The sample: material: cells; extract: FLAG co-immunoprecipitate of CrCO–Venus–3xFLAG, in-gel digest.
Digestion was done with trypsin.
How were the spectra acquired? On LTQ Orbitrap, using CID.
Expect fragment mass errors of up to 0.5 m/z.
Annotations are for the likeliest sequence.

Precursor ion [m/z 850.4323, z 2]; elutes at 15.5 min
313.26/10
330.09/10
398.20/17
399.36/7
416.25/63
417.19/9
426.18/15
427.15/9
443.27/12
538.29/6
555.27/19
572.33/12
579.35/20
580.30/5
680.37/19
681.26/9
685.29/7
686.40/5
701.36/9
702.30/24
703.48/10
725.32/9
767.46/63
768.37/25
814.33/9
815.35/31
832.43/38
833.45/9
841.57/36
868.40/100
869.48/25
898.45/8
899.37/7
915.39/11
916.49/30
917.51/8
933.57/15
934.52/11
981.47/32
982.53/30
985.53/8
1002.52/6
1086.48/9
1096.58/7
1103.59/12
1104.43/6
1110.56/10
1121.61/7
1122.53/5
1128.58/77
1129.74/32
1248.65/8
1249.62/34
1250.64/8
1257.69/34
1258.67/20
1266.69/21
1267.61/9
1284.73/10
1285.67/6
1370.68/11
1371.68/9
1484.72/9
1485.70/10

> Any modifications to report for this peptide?
No modification to report.

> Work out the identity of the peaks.
313.26 b3-NH3, 330.09 b3, 398.20 y4-H2O, 416.25 y4, 417.19 y4 iso1, 426.18 b4-NH3, 443.27 b4, 555.27 b5-NH3, 572.33 b5, 579.35 y5, 580.30 y5 iso1, 680.37 y6, 681.26 y6 iso1, 701.36 b6-H2O, 702.30 b6-NH3, 703.48 b6-NH3 iso1, 767.46 y7, 768.37 y7 iso1, 814.33 b7-H2O, 832.43 b7, 833.45 b7 iso1, 841.57 precursor-H2O^2, 868.40 y8, 869.48 y8 iso1, 915.39 b8-H2O, 916.49 b8-NH3, 917.51 b8-NH3 iso1, 933.57 b8, 934.52 b8 iso1, 981.47 y9, 1002.52 b9-H2O, 1103.59 b10-H2O, 1110.56 y10-H2O, 1121.61 b10, 1122.53 b10 iso1, 1128.58 y10, 1129.74 y10 iso1, 1257.69 y11, 1258.67 y11 iso1, 1266.69 b11-H2O, 1284.73 b11, 1285.67 b11 iso1, 1370.68 y12, 1371.68 y12 iso1, 1484.72 y13

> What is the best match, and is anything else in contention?
QSNLEFLTSTYPTAK
Assignment confidence: very strong
Runners-up: none

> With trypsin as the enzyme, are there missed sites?
Zero.

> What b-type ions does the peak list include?
b3, b4, b5, b7, b8, b10 and b11.

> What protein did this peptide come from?
Uncharacterized 341.7 kDa protein in psbD-psbC intergenic region (Q32065), residues 1192 to 1206 (not unique: other genes encoding it, 1).